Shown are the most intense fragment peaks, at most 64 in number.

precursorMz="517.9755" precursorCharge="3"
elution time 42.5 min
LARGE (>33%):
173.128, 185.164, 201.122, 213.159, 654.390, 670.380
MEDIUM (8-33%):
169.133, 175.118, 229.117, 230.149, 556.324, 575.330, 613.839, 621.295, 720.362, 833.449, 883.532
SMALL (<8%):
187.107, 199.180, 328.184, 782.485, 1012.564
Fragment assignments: {"175.118": "y1", "654.390": "y6", "782.485": "y7", "883.532": "y8", "556.324": "y10++", "613.839": "y11++", "670.380": "y12++", "213.159": "b2", "185.164": "a2", "201.122": "internal-ID-CO", "229.117": "internal-ID", "230.149": "internal-TK", "328.184": "internal-VID"}
Peptide candidates:
  LVIDVETKPAITPR (secure, 99%)
Molecular formula: C70H122N18O21 | Calculated mass: 1550.9032 Da | Mass error: +1.0 ppm | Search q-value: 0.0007 | Measured neutral mass: 1550.905 Da | Residues whose order the peaks leave open: L1-V2, V5-E6, P9-P13

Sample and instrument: Digestion: trypsin. Acquisition instrument: Q Exactive HF.